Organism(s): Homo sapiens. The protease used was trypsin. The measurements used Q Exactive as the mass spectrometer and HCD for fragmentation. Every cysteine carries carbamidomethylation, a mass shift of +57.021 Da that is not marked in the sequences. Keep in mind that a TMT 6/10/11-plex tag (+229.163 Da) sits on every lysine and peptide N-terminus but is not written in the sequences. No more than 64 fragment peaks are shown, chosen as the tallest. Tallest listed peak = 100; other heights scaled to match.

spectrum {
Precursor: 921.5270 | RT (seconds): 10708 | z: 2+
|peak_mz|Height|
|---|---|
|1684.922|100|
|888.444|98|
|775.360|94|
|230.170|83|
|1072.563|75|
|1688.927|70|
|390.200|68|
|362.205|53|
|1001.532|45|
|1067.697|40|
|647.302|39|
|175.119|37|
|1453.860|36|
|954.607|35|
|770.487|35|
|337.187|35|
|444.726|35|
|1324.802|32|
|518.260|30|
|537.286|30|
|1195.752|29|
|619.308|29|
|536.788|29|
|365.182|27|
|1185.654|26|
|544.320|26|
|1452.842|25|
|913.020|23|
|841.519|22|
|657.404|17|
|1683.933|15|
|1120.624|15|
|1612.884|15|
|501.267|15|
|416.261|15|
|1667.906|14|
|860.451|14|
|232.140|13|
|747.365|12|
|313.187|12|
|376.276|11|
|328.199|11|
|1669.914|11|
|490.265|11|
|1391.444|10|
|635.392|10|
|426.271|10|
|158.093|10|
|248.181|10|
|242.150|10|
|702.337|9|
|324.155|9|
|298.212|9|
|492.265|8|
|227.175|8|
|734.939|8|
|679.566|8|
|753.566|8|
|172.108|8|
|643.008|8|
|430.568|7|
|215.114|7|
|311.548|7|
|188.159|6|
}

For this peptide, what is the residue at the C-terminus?
Residue: arginine (R).

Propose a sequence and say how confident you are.
- CQEQLLALLQALGR, confident, 99%

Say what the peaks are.
* 888.444 = b5
* 775.360 = b4
* 230.170 = whole tag
* 1072.563 = b7
* 390.200 = b1
* 362.205 = a1
* 1001.532 = b6
* 1067.697 = y10
* 647.302 = b3
* 175.119 = y1
* 954.607 = y9
* 770.487 = y7
* 1324.802 = y12
* 518.260 = b2
* 1195.752 = y11
* 619.308 = a3
* 1185.654 = b8
* 544.320 = y5
* 1452.842 = y13
* 913.020 = prec-17^2+
* 841.519 = y8
* 657.404 = y6
* 416.261 = y4
* 860.451 = a5
* 232.140 = y2
* 747.365 = a4
* 313.187 = LQA internal
* 328.199 = y3-17
* 490.265 = a2
* 426.271 = QLLA internal
* 158.093 = y1-17
* 242.150 = QL internal
* 298.212 = LLA internal
* 227.175 = LL internal
* 215.114 = y2-17